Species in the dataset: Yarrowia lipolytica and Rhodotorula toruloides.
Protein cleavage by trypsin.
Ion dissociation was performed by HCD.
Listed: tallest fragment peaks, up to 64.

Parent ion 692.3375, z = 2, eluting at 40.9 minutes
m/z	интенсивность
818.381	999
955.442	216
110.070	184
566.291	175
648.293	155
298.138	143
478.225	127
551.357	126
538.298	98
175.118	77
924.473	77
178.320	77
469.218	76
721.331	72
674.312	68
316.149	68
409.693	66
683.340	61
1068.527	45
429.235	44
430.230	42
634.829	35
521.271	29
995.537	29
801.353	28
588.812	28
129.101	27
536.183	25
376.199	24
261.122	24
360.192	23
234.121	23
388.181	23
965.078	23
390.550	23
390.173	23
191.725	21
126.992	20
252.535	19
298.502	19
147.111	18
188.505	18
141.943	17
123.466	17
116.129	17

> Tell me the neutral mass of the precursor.
(m/z − 1.00728) × 2 = 1382.660 Da.

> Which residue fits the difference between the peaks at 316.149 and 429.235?
Gap of 113.086 observed, consistent with residue mass 113.084 for leucine or isoleucine (L/I).

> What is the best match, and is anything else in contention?
DSLLHPGMSAAER, probability 0.99

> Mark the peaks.
110.070: imm H, 175.118: y1, 298.138: b3-H2O, 316.149: b3, 409.693: y8²⁺, 429.235: b4, 469.218: y9-H2O²⁺, 478.225: y9²⁺, 538.298: a5, 566.291: b5, 634.829: y12²⁺, 683.340: prec-H2O²⁺, 721.331: y7, 801.353: y8-NH3, 818.381: y8, 955.442: y9, 1068.527: y10

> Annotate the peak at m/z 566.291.
The peak at m/z 566.291 comes from b5, that is, the first 5 residues (DSLLH), charge 1+.

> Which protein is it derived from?
RHTO0S06e08724g1_1 (RHTO0S_06e08724g, A0A061B4U5, Rhodotorula toruloides), residues 297 to 309; it is shared, with other genes numbering 1.

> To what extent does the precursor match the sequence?
Using the theoretical m/z of 692.3379, one obtains an error of -0.6 ppm.